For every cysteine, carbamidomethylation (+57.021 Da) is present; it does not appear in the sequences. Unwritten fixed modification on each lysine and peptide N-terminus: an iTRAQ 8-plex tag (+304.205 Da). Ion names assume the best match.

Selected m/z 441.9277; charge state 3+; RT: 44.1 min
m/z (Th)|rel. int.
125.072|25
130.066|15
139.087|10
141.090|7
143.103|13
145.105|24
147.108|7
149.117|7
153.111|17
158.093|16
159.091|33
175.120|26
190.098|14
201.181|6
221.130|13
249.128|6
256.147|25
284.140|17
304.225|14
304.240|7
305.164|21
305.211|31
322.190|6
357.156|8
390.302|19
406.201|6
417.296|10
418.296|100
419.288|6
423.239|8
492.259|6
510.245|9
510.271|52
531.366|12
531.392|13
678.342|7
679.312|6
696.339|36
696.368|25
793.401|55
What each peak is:
ion	m/z
y1	175.120
y2	322.190
y3	423.239
y4	510.271
y6	793.401
b1	418.296
b2	531.392
y1-NH3	158.093
y2-NH3	305.164
y4-H2O	492.259
y5-H2O	678.342
a1	390.302
PW-CO internal	256.147
PW internal	284.140
immonium W	159.091
Match: ILPWSTFR - 99%
Modifications: only the fixed ones; Formula: C57[13C]7H98N15[15N]O14; Calculated monoisotopic mass: 1322.7654 Da; Mass error: -3.1 ppm; Cleavages seen: 6 of 7; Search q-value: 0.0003; Taxon: Felis catus; Order not fixed by the main ion series: P3-W4

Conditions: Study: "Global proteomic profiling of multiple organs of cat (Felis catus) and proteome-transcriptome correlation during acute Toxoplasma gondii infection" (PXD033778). The specimen is from Felis catus. Conditions of this sample: time: 7 days post-infection. Enzyme: trypsin. What were the spectra measured on? TripleTOF 5600.